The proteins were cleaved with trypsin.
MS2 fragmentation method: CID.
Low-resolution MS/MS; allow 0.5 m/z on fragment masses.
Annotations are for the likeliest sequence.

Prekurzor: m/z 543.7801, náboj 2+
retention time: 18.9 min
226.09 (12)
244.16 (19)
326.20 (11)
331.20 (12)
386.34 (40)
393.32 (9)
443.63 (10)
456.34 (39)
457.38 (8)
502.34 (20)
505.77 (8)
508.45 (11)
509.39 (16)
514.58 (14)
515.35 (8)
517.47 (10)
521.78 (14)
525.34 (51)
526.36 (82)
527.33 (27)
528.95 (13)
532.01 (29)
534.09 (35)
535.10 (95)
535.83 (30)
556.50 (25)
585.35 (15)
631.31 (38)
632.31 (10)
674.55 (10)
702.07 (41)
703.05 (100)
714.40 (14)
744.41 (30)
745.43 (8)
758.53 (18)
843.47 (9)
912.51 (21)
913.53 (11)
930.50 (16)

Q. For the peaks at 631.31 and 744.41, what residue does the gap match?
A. Spacing 113.10 -> leucine or isoleucine (L/I), residue mass 113.08.

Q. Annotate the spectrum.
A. {"535.10": "parent-H2O++", "456.34": "y4+", "631.31": "b5+", "744.41": "b6+", "912.51": "b8+", "502.34": "b4+", "244.16": "b2+", "930.50": "y8+", "585.35": "y5+", "714.40": "y6+", "226.09": "b2-H2O+", "913.53": "b8+ isotope", "326.20": "y3-NH3+", "632.31": "b5+ isotope", "843.47": "y7+", "457.38": "y4+ isotope", "745.43": "b6+ isotope"}

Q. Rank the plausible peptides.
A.
* RSEEELPAR (0.99)

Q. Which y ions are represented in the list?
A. y4, y5, y6, y7 and y8.

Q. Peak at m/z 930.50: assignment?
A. m/z 930.50, ion y8+, the last 8 residues (SEEELPAR), charge 1+.